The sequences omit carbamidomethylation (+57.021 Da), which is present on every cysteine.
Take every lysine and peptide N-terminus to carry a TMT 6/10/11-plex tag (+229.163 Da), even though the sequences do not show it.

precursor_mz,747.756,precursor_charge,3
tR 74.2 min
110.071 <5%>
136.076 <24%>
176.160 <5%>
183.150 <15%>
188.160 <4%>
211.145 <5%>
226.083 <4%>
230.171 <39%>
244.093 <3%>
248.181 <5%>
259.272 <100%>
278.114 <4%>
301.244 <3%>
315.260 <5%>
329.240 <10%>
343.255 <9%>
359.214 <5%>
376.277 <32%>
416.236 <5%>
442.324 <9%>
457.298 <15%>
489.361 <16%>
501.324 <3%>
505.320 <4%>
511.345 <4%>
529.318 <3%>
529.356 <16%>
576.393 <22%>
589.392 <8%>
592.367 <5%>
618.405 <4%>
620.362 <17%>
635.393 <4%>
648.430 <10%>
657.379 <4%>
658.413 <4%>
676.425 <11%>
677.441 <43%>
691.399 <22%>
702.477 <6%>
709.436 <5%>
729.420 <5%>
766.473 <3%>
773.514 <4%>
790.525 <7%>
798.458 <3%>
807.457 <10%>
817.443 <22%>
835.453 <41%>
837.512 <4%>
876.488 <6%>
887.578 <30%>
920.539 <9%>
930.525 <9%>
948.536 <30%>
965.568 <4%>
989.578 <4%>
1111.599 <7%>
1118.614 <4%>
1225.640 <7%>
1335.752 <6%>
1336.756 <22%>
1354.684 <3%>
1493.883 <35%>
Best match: VQYAGSLYNEPITSLK
Confidence: high
Chemical formula: C97[13C]8H167N21[15N]2O30
Share of listed intensity explained: 57%
Protein match: Uncharacterized protein YfmG (yfmG, O34722)
Location: 344-359
Observed mass: 2240.246 Da
Order taken from the database: G5-S6
Peak labels:
110.071 <5%> = unknown
136.076 <24%> = imm Y
176.160 <5%> = unknown
183.150 <15%> = PI-CO internal
188.160 <4%> = unknown
211.145 <5%> = PI internal
226.083 <4%> = NE-H2O internal
230.171 <39%> = intact tag
244.093 <3%> = NE internal
248.181 <5%> = unknown
259.272 <100%> = unknown
278.114 <4%> = YN internal
301.244 <3%> = a1
315.260 <5%> = unknown
329.240 <10%> = b1
343.255 <9%> = unknown
359.214 <5%> = unknown
376.277 <32%> = y1
416.236 <5%> = unknown
442.324 <9%> = unknown
457.298 <15%> = b2
489.361 <16%> = y2
501.324 <3%> = unknown
505.320 <4%> = unknown
511.345 <4%> = unknown
529.318 <3%> = unknown
529.356 <16%> = unknown
576.393 <22%> = y3
589.392 <8%> = unknown
592.367 <5%> = a3
618.405 <4%> = unknown
620.362 <17%> = b3
635.393 <4%> = unknown
648.430 <10%> = unknown
657.379 <4%> = unknown
658.413 <4%> = unknown
676.425 <11%> = unknown
677.441 <43%> = y4
691.399 <22%> = b4
702.477 <6%> = unknown
709.436 <5%> = unknown
729.420 <5%> = unknown
766.473 <3%> = unknown
773.514 <4%> = unknown
790.525 <7%> = y5
798.458 <3%> = unknown
807.457 <10%> = a6
817.443 <22%> = b6-H2O
835.453 <41%> = b6
837.512 <4%> = unknown
876.488 <6%> = unknown
887.578 <30%> = y6
920.539 <9%> = a7
930.525 <9%> = b7-H2O
948.536 <30%> = b7
965.568 <4%> = unknown
989.578 <4%> = unknown
1111.599 <7%> = b8
1118.614 <4%> = unknown
1225.640 <7%> = b9
1335.752 <6%> = unknown
1336.756 <22%> = unknown
1354.684 <3%> = b10
1493.883 <35%> = unknown

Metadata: Sample organism: Bacillus subtilis PY79. Recorded for this sample: strain: PY79; material: mature spores; extract: high pH reversed-phase peptide fraction; fraction: 5. Proteins were proteolysed with trypsin. Data acquired on Orbitrap Fusion.